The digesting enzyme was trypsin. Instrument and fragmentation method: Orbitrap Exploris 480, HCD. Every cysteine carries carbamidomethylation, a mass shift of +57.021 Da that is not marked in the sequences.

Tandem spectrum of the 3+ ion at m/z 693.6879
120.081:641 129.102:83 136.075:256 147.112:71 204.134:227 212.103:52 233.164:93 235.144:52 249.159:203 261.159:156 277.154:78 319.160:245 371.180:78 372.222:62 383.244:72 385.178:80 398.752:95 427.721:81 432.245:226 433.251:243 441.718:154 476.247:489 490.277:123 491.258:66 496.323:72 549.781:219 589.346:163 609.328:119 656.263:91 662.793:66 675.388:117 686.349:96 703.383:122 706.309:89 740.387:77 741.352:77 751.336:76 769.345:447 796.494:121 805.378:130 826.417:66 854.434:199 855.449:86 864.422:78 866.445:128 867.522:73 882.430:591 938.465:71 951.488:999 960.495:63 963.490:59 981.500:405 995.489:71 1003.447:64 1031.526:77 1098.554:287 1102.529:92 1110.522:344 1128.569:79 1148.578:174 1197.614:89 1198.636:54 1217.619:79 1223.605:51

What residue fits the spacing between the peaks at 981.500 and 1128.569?
Gap: 147.069 | Match: phenylalanine (F) | Residue mass: 147.068

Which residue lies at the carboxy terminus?
Lysine (K)

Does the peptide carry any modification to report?
None.

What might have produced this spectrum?
TDHGSTGILVFPNEDLHVK - confident

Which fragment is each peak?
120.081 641 imm. F
129.102 83 y(1)-H2O
136.075 256 unassigned
147.112 71 y(1)
204.134 227 unassigned
212.103 52 int(PN)
233.164 93 unassigned
235.144 52 unassigned
249.159 203 unassigned
261.159 156 unassigned
277.154 78 unassigned
319.160 245 unassigned
371.180 78 unassigned
372.222 62 unassigned
383.244 72 unassigned
385.178 80 b(8)++
398.752 95 unassigned
427.721 81 y(7)++
432.245 226 unassigned
433.251 243 unassigned
441.718 154 b(9)++
476.247 489 y(8)++
490.277 123 unassigned
491.258 66 unassigned
496.323 72 y(4)
549.781 219 y(9)++
589.346 163 unassigned
609.328 119 unassigned
656.263 91 b(7)
662.793 66 unassigned
675.388 117 unassigned
686.349 96 unassigned
703.383 122 unassigned
706.309 89 int(PNEDLH)
740.387 77 y(6)
741.352 77 a(8)
751.336 76 b(8)-H2O
769.345 447 b(8)
796.494 121 unassigned
805.378 130 unassigned
826.417 66 unassigned
854.434 199 y(7)
855.449 86 unassigned
864.422 78 b(9)-H2O
866.445 128 unassigned
867.522 73 unassigned
882.430 591 b(9)
938.465 71 unassigned
951.488 999 y(8)
960.495 63 unassigned
963.490 59 b(10)-H2O
981.500 405 b(10)
995.489 71 unassigned
1003.447 64 unassigned
1031.526 77 unassigned
1098.554 287 y(9)
1102.529 92 unassigned
1110.522 344 unassigned
1128.569 79 b(11)
1148.578 174 unassigned
1197.614 89 y(10)
1198.636 54 unassigned
1217.619 79 unassigned
1223.605 51 unassigned

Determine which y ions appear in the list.
y1, y4, y6, y7, y8, y9 and y10.

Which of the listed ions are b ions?
b7, b8, b9, b10 and b11.

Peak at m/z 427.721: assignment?
The peak at m/z 427.721 is the ion y(7)++, which here means the last 7 residues (NEDLHVK), charge 2+.